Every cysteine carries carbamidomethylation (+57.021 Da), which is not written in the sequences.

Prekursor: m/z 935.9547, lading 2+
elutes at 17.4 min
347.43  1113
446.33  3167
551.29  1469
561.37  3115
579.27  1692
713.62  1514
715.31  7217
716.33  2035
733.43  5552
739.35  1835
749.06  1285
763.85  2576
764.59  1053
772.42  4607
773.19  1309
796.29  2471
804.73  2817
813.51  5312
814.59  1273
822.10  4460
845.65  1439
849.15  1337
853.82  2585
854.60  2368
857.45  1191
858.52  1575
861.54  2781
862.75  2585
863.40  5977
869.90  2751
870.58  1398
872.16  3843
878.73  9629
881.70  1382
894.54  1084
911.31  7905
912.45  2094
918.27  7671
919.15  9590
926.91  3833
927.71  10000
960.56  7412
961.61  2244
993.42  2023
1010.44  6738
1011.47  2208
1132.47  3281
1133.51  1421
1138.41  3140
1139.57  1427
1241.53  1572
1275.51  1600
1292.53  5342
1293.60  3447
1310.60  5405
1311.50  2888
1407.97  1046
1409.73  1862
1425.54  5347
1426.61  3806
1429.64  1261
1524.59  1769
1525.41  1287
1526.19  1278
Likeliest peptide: DIVNHCGDVKGDDVTVK
Estimated confidence: very strong
Alternatives: none found
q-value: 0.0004
Residues whose order the peaks leave open: G11-D12, V16-K17
Peak labels:
- 878.73: y16^2
- 911.31: b8
- 960.56: y9
- 1010.44: b9
- 733.43: y7
- 1310.60: b12
- 1425.54: b13
- 1292.53: y12
- 813.51: b15^2
- 772.42: y14^2
- 822.10: y15^2
- 926.91: precursor-18^2
- 1426.61: b13 isotope
- 1293.60: y12 isotope
- 1132.47: y11
- 446.33: y4
- 1138.41: b10
- 561.37: y5
- 1311.50: b12 isotope
- 861.54: y8
- 796.29: b7
- 961.61: y9 isotope
- 1011.47: b9 isotope
- 912.45: b8 isotope
- 993.42: b9-17
- 739.35: b6
- 1524.59: b14
- 579.27: b5
- 1275.51: y12-17
- 551.29: a5
- 1139.57: b10 isotope
- 1133.51: y11 isotope
- 1525.41: b14 isotope
- 1429.64: y13
- 347.43: y3

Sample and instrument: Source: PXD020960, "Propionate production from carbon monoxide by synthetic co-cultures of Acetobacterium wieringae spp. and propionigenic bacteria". Species listed for the study: Acetobacterium wieringae and Anaerotignum neopropionicum DSM 3847. The sample: strain: Acetobacterium wieringae strain JM + Anaerotignum neopropionicum DSM 3847; material: cell pellet; treatment: carbon monoxide with 20 mM acetate; medium: basal medium with 1 mM formate, 0.1 g/L yeast extract, 20 mM acetate, CO/N2/CO2 (50:30:20) headspace; time: day 15; extract: SDS lysate, in-gel trypsin digest; fraction: gel slice 1. The proteins underwent trypsin digestion. The instrument in this experiment was LTQ Orbitrap; ions were fragmented by CID. Fragment m/z values are accurate only to about 0.5.